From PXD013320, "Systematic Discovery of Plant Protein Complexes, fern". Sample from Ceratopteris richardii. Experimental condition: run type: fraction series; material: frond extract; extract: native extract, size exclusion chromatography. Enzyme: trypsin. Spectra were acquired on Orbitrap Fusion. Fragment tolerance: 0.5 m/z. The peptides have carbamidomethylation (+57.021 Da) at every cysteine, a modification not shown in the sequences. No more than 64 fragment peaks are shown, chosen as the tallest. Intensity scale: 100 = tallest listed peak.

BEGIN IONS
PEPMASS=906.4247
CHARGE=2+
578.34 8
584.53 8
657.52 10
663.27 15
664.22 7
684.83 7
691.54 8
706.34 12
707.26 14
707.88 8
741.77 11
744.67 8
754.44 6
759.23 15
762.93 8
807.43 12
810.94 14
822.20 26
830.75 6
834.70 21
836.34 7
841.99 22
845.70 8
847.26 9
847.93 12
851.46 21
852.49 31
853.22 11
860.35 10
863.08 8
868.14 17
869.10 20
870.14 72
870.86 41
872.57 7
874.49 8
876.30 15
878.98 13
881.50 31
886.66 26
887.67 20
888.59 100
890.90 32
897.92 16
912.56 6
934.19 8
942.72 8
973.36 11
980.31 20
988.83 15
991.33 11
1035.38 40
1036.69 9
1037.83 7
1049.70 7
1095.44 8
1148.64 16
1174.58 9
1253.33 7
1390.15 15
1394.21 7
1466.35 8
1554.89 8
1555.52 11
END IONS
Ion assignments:
y6	706.34
y9 +TID	1035.38
y10 +I	1148.64
y14	1554.89
y15++ +K	841.99
b9	991.33
b7-H2O	759.23
b8-H2O	860.35
b9-H2O	973.36
Ranked matches:
1. EKGGYEITIDNSSENR: good, 90%
Calculated mass: 1810.8333 Da
Precursor error: +0.8 ppm
Matched intensity: 14%
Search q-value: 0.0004
Residues whose order the peaks leave open: G3-E6, T8-I9, N11-R16